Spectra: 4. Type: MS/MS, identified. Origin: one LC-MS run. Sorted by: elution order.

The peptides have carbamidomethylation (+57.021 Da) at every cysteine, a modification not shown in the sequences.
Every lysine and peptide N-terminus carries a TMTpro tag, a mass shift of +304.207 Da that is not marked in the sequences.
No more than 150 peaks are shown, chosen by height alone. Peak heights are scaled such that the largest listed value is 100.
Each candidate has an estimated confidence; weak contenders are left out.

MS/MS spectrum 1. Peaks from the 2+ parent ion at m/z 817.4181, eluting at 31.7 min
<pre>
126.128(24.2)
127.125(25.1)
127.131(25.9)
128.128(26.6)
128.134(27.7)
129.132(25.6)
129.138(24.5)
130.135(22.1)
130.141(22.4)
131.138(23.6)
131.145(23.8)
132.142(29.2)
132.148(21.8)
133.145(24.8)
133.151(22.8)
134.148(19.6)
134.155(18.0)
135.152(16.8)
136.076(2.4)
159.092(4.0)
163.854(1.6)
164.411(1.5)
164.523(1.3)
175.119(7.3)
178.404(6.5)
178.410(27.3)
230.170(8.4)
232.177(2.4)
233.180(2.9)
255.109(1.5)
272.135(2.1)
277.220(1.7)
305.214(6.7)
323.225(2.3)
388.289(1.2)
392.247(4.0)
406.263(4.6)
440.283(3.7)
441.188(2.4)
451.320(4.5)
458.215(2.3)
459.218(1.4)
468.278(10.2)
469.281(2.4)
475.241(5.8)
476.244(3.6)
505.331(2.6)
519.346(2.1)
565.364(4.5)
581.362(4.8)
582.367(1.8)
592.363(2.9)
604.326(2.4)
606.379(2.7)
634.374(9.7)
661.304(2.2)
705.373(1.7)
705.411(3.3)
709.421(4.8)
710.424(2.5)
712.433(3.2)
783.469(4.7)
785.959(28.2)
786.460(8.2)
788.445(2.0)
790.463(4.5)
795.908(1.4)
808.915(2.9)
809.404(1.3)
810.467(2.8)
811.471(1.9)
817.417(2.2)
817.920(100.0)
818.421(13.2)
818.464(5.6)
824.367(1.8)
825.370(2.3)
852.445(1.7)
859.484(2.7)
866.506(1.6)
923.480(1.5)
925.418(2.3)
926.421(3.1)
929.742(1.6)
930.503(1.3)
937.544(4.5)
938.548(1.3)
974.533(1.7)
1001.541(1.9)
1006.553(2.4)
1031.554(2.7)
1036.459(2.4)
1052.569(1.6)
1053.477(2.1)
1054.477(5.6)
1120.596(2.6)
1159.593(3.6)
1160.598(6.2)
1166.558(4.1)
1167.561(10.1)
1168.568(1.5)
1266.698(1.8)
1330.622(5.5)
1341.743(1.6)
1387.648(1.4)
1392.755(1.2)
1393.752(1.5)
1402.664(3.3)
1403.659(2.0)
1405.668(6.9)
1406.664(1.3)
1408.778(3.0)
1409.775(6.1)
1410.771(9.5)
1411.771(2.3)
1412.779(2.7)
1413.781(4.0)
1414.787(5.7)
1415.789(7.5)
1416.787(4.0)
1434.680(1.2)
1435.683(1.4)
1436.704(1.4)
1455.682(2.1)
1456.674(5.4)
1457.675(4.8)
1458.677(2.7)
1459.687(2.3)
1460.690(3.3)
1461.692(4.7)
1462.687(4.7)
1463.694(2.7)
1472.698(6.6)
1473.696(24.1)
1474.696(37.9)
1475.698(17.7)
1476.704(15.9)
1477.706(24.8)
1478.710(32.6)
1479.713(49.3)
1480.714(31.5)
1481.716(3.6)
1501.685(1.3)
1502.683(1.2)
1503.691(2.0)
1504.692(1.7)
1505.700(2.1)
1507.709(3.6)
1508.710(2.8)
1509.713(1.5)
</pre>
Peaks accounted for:
mz,ion
126.128,reporter ion
127.125,reporter ion
127.131,reporter ion
128.128,reporter ion
128.134,reporter ion
129.132,reporter ion
129.138,reporter ion
130.135,reporter ion
130.141,reporter ion
131.138,reporter ion
131.145,reporter ion
132.142,reporter ion
132.148,reporter ion
133.145,reporter ion
133.151,reporter ion
134.148,reporter ion
134.155,reporter ion
135.152,reporter ion
136.076,immonium Y
159.092,immonium W
175.119,y1
272.135,y2-17
305.214,intact tag
440.283,a1
458.215,y3-17
459.218,y3-17 iso1
468.278,b1
469.281,b1 iso1
475.241,y3
476.244,y3 iso1
581.362,b2
582.367,b2 iso1
661.304,y5
709.421,b3
710.424,b3 iso1
810.467,b4
811.471,b4 iso1
817.417,precursor^2+
824.367,y6
925.418,y7
1053.477,y8
1159.593,b7
1166.558,y9
Match: YLQTYGEWNR, probability 90%
Error: -0.3 ppm | Backbone bonds with an ion: 7 of 9 | Source protein: WD repeat-containing protein 11 (WDR11, Q9BZH6) | Protein positions: 1082-1091
Likely also present: TLDAM[+15.9949]AFNK, 2+, precursor 817.96. Ions: y1 451.320, b2 519.346, y2 565.364, b3 634.374, b4 705.411, y3 712.433, y4 783.469, b5 852.445, b6 923.480, y5 930.503, y6 1001.541

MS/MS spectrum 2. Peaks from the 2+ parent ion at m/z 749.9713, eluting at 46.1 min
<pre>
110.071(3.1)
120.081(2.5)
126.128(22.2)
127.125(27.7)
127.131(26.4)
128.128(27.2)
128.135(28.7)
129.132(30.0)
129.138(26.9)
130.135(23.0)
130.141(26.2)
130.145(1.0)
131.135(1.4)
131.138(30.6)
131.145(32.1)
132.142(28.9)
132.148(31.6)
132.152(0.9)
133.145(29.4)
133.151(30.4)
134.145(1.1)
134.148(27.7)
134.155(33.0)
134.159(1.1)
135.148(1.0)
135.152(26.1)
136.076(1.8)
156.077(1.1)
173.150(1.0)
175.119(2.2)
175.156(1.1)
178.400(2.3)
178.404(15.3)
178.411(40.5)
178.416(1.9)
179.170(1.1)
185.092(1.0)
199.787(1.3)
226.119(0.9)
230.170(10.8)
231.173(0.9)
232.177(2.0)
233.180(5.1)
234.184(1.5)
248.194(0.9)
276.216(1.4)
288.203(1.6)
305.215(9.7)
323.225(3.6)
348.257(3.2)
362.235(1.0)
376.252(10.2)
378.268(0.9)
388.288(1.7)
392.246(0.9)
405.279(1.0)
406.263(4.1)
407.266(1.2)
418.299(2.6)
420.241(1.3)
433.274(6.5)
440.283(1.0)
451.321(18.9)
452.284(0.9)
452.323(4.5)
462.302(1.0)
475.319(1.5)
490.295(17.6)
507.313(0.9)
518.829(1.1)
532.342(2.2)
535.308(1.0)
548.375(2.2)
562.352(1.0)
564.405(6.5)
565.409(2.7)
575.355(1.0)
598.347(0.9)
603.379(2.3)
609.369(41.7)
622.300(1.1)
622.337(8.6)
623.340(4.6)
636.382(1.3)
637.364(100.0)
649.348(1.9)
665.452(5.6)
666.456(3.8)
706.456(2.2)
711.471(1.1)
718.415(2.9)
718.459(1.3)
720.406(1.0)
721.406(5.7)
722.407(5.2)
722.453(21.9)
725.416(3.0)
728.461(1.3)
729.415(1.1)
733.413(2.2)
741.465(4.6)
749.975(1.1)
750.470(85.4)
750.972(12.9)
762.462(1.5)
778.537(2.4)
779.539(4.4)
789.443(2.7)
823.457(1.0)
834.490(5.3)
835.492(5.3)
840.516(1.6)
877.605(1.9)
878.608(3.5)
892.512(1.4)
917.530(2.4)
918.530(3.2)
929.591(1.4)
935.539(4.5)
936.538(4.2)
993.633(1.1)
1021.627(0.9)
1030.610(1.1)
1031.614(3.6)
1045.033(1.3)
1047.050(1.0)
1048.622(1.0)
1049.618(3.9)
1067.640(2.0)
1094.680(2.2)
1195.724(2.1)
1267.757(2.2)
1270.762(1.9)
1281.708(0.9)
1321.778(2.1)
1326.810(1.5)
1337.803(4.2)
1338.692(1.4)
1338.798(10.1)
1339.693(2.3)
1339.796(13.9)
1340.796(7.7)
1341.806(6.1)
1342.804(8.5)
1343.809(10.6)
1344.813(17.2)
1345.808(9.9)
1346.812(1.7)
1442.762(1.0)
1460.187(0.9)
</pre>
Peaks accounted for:
mz,ion
126.128,reporter ion
127.125,reporter ion
127.131,reporter ion
128.128,reporter ion
128.135,reporter ion
129.132,reporter ion
129.138,reporter ion
130.135,reporter ion
130.141,reporter ion
130.145,reporter ion
131.135,reporter ion
131.138,reporter ion
131.145,reporter ion
132.142,reporter ion
132.148,reporter ion
132.152,reporter ion
133.145,reporter ion
133.151,reporter ion
134.145,reporter ion
134.148,reporter ion
134.155,reporter ion
134.159,reporter ion
135.148,reporter ion
135.152,reporter ion
305.215,intact tag
378.268,a1
406.263,b1
407.266,b1 iso1
451.321,y1
452.323,y1 iso1
507.313,b2
564.405,y2
565.409,y2 iso1
622.337,b3
623.340,b3 iso1
665.452,y3
666.456,y3 iso1
721.406,b4
722.407,b4 iso1
741.465,precursor-17^2+
749.975,precursor^2+
778.537,y4
834.490,b5
835.492,b5 iso1
877.605,y5
917.530,b6-18
935.539,b6
936.538,b6 iso1
1030.610,b7-18
1048.622,b7
Match: TTDVLTIK, probability 90%
Error: +1.1 ppm | Backbone bonds with an ion: 7 of 7 | Source protein: Small ribosomal subunit protein mS35 (MRPS35, P82673) | Protein positions: 201-208

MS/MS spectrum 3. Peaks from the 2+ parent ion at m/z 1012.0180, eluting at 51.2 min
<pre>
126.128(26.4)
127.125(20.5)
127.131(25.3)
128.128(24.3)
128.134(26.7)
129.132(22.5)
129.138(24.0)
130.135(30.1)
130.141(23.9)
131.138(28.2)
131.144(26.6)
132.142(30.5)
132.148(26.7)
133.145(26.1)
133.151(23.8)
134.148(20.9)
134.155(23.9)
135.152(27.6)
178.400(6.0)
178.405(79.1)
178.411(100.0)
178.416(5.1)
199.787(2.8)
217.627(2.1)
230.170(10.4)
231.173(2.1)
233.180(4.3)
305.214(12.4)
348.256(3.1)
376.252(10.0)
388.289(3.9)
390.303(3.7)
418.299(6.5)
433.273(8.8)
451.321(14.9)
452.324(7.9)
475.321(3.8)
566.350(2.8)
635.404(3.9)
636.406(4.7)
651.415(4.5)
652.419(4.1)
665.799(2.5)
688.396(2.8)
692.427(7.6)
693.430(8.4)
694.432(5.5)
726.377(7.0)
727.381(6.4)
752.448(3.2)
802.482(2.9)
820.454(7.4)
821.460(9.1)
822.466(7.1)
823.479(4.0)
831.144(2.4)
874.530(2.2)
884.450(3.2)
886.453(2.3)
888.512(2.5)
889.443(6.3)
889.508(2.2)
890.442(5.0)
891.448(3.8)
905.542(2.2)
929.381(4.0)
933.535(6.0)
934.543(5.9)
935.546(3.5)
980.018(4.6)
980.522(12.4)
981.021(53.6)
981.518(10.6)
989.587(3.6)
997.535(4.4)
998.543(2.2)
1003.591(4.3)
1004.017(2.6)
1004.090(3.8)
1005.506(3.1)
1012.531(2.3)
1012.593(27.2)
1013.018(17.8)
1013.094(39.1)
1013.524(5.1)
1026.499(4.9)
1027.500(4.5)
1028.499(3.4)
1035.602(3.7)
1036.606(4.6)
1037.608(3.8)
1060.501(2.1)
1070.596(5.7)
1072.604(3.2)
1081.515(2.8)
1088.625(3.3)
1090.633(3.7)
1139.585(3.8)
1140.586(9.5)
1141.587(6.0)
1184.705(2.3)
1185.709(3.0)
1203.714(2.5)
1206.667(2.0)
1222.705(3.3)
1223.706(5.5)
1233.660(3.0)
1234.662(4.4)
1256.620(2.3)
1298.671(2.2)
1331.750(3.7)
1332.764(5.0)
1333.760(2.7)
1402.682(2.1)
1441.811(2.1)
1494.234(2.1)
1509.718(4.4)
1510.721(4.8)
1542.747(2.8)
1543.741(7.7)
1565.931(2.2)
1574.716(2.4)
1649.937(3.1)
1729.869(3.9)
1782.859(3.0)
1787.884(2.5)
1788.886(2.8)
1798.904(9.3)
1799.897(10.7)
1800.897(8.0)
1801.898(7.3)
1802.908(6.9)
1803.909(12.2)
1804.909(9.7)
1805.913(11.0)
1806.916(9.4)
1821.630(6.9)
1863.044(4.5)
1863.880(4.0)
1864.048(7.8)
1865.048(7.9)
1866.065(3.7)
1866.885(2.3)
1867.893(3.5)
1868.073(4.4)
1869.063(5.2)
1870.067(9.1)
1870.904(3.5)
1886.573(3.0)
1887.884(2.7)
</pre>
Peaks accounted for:
mz,ion
126.128,reporter ion
127.125,reporter ion
127.131,reporter ion
128.128,reporter ion
128.134,reporter ion
129.132,reporter ion
129.138,reporter ion
130.135,reporter ion
130.141,reporter ion
131.138,reporter ion
131.144,reporter ion
132.142,reporter ion
132.148,reporter ion
133.145,reporter ion
133.151,reporter ion
134.148,reporter ion
134.155,reporter ion
135.152,reporter ion
305.214,intact tag
390.303,a1
418.299,b1
451.321,y1
452.324,y1 iso1
475.321,b2
566.350,y2
726.377,y3
727.381,y3 iso1
820.454,b5-64
884.450,b5
889.443,y4
890.442,y4 iso1
891.448,y4 iso2
933.535,b6-64
934.543,b6-64 iso1
935.546,b6-64 iso2
980.018,precursor-64^2+
997.535,b6
998.543,b6 iso1
1026.499,y5
1027.500,y5 iso1
1028.499,y5 iso2
1070.596,b7-64
1139.585,y6
1233.660,b8-64
1234.662,b8-64 iso1
Match: LGM[+15.9949]FDLHYCDK, probability 90%
Error: +0.7 ppm | Backbone bonds with an ion: 8 of 10 | Source protein: Alpha-1-antiproteinase (SERPINA1, P34955) | Protein positions: 246-256

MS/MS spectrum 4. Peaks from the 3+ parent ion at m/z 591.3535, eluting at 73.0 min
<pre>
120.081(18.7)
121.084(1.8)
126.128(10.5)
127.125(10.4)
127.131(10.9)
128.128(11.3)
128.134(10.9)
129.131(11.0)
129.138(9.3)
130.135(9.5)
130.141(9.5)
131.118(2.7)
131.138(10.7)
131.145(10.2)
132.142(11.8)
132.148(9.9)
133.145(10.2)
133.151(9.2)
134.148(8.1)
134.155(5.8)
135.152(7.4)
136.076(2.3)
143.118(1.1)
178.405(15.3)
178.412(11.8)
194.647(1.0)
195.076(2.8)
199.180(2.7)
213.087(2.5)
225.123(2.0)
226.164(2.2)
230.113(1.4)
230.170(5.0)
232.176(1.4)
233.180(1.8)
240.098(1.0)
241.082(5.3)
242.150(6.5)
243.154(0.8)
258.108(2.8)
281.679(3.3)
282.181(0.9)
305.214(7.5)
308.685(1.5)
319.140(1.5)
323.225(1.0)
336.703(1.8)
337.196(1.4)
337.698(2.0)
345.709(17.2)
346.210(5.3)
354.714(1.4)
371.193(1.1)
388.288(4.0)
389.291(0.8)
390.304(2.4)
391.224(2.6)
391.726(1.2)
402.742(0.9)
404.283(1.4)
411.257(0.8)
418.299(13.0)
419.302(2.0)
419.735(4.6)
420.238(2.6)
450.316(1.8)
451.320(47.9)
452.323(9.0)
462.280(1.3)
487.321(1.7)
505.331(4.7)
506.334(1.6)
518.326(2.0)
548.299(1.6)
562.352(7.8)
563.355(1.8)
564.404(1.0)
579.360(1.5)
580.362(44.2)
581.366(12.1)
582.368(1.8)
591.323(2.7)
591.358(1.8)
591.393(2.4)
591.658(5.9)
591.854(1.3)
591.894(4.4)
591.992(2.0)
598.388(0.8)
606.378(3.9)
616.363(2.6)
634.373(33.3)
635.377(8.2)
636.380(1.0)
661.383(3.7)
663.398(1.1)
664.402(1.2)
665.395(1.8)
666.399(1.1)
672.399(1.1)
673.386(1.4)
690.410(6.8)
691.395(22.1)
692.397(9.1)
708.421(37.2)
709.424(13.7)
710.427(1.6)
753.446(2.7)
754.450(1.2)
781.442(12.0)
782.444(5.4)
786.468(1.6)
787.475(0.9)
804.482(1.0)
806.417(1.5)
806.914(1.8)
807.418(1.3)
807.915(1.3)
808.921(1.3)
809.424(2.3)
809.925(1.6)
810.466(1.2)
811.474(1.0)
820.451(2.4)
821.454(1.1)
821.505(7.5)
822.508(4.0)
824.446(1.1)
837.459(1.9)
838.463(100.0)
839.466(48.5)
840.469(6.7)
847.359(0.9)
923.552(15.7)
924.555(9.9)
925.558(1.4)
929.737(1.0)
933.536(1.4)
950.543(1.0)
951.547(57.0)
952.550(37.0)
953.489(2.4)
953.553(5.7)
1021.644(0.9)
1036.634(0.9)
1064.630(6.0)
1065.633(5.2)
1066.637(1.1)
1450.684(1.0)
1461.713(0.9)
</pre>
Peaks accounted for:
mz,ion
120.081,immonium F
121.084,immonium F iso1
126.128,reporter ion
127.125,reporter ion
127.131,reporter ion
128.128,reporter ion
128.134,reporter ion
129.131,reporter ion
129.138,reporter ion
130.135,reporter ion
130.141,reporter ion
131.138,reporter ion
131.145,reporter ion
132.142,reporter ion
132.148,reporter ion
133.145,reporter ion
133.151,reporter ion
134.148,reporter ion
134.155,reporter ion
135.152,reporter ion
226.164,y1^2+
230.113,int(QE-28)
240.098,int(QE-18)
242.150,int(IQ)
243.154,int(IQ) iso1
258.108,int(QE)
281.679,y2-18^2+
282.181,y2-18^2+ iso1
305.214,intact tag
345.709,y3-18^2+
346.210,y3-18^2+ iso1
354.714,y3^2+
371.193,int(IQE)
390.304,a1
402.742,y4-17^2+
411.257,y4^2+
418.299,b1
419.302,b1 iso1
451.320,y1
452.323,y1 iso1
487.321,b2-18
505.331,b2
506.334,b2 iso1
562.352,y2-18
563.355,y2-18 iso1
580.362,y2
581.366,y2 iso1
582.368,y2 iso2
606.378,a3
616.363,b3-18
634.373,b3
635.377,b3 iso1
636.380,b3 iso2
690.410,y3-18
691.395,y3-17
692.397,y3-17 iso1
708.421,y3
709.424,y3 iso1
710.427,y3 iso2
753.446,a4
754.450,a4 iso1
781.442,b4
782.444,b4 iso1
804.482,y4-17
810.466,a5
811.474,a5 iso1
820.451,b5-18
821.454,b5-18 iso1
821.505,y4
822.508,y4 iso1
838.463,b5
839.466,b5 iso1
840.469,b5 iso2
923.552,a6
924.555,a6 iso1
925.558,a6 iso2
933.536,b6-18
951.547,b6
952.550,b6 iso1
953.553,b6 iso2
1036.634,a7
1064.630,b7
1065.633,b7 iso1
1066.637,b7 iso2
Match: LSEFGLIQEK, probability 99%
Error: +0.6 ppm | Backbone bonds with an ion: 9 of 9 | Source protein: Complex I assembly factor ACAD9, mitochondrial (ACAD9, Q9H845) | Protein positions: 336-345

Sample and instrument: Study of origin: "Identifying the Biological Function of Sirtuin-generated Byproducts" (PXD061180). Material from Homo sapiens was analysed. Experimental condition: strain: HCT116; material: cell lysate; extract: soluble fraction after 48-58 °C heat gradient; multiplexed treatments: water control, O-acetyl-ADP-ribose, ADP-ribose, nicotinamide, NAD, AMP (1 mM each). Digestion of the proteins employed trypsin. Note that the data were acquired on Orbitrap Fusion Lumos with HCD fragmentation.